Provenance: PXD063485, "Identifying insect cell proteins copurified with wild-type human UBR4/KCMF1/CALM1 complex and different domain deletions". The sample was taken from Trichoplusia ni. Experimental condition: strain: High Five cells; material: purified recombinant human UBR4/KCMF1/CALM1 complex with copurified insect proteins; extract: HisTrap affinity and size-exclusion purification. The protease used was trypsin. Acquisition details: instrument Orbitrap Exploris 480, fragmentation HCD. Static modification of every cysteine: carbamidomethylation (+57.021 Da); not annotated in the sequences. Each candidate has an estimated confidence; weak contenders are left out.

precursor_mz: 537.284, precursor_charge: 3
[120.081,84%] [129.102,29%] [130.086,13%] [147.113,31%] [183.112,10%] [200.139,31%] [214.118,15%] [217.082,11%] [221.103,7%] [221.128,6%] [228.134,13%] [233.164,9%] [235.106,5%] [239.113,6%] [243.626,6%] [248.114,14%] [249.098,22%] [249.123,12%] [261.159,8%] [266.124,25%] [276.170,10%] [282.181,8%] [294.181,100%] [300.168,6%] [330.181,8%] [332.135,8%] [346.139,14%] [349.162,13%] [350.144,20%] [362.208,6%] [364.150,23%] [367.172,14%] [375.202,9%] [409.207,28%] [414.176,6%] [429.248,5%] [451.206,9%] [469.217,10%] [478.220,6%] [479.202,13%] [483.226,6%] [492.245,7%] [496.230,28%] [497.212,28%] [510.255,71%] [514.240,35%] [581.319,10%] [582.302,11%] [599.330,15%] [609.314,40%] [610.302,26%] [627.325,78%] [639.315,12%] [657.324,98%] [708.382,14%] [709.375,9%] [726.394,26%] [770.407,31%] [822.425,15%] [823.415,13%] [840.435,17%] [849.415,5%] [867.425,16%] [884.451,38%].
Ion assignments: y2 (294.181), y5 (657.324), Imm-F (120.081), b5 (627.325), y4 (510.255), b5-18 (609.314), y7 (884.451), b4 (514.240), y6 (770.407), internal NL-28 (200.139), y1 (147.113), y1-18 (129.102), b4-18 (496.230), y3 (409.207), b4-17 (497.212), b6 (726.394), b5-17 (610.302), b2 (266.124), internal FTD (364.150), b2-17 (249.098), b3-17 (350.144), b7 (840.435), y7-17 (867.425), internal VN (214.118), b7-18 (822.425), a5 (599.330), b3 (367.172), b2-18 (248.114), internal FTD-18 (346.139), b6-18 (708.382), b3-18 (349.162), b7-17 (823.415), internal NL (228.134), y1-17 (130.086), y5-18 (639.315), internal TF (249.123), internal TD (217.082), y2-18 (276.170), internal FL-28 (233.164), internal NLF (375.202), internal FL (261.159), y4-18 (492.245), internal HT-18 (221.103), internal HT (239.113), internal TF-28 (221.128), internal TFL (362.208)
Sequence: QHTFLVNLFTDFK, almost certain, 99%
Mods: none
Molecular formula: C77H112N18O20
Calculated mass: 1608.8300 Da
Matched intensity: 89%
Cleavages seen: 11 of 12
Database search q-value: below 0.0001
Species: Trichoplusia ni
Neutral mass: 1608.830 Da